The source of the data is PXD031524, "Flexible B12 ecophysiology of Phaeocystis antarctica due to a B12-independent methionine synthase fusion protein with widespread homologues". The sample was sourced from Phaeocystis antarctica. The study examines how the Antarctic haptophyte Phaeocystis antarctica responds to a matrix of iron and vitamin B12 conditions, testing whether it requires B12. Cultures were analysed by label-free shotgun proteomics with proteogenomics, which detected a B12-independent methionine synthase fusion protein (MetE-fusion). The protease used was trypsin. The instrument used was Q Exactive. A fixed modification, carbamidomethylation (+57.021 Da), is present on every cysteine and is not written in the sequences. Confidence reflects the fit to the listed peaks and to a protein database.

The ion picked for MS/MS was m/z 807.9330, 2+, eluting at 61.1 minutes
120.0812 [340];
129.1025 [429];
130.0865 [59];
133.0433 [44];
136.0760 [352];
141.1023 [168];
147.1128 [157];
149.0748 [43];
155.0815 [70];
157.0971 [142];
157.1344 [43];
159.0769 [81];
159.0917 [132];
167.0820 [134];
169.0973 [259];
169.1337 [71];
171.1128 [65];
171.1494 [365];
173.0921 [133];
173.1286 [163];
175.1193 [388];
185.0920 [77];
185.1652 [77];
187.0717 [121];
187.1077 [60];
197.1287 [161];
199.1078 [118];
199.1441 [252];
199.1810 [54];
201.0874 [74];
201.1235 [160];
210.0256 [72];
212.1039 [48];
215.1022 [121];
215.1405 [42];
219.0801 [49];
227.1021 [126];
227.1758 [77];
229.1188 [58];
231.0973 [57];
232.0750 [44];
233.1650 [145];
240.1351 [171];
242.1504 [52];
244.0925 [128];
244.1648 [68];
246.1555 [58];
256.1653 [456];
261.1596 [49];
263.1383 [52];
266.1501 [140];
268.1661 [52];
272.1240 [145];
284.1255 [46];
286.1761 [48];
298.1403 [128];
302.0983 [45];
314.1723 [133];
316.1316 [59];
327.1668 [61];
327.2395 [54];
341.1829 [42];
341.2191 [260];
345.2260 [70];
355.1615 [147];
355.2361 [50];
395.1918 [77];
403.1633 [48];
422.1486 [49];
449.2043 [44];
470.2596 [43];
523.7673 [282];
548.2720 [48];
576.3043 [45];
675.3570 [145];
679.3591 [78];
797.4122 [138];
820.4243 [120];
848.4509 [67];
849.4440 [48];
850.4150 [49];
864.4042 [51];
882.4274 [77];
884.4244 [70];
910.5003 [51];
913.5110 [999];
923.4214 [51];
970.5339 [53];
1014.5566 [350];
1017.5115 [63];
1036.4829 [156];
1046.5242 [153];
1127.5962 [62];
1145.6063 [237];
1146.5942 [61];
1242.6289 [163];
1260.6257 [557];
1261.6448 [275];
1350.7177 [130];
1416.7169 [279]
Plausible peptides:
1) VVGVDMTPTQIEVAR (confidence 99%)
Precursor mass error: +4.2 ppm | Backbone bonds with an ion: 9 of 14 | Protein match: Arsenite methyltransferase (PANT1444_LOCUS4849, A0A7S0HEK3) | Species: Phaeocystis antarctica
Fragment annotation: y1 = 175.1193 | y2 = 246.1555 | y3 = 345.2260 | y8 = 913.5110 | y9 = 1014.5566 | y10 = 1145.6063 | y11 = 1260.6257 | y13 = 1416.7169 | b2 = 199.1441 | b3 = 256.1653 | b4 = 355.2361 | b5 = 470.2596 | y10-H2O = 1127.5962 | y11-H2O = 1242.6289 | a2 = 171.1494 | a4 = 327.2395 | internal GVD = 272.1240 | internal PTQ = 327.1668 | internal GVDM = 403.1633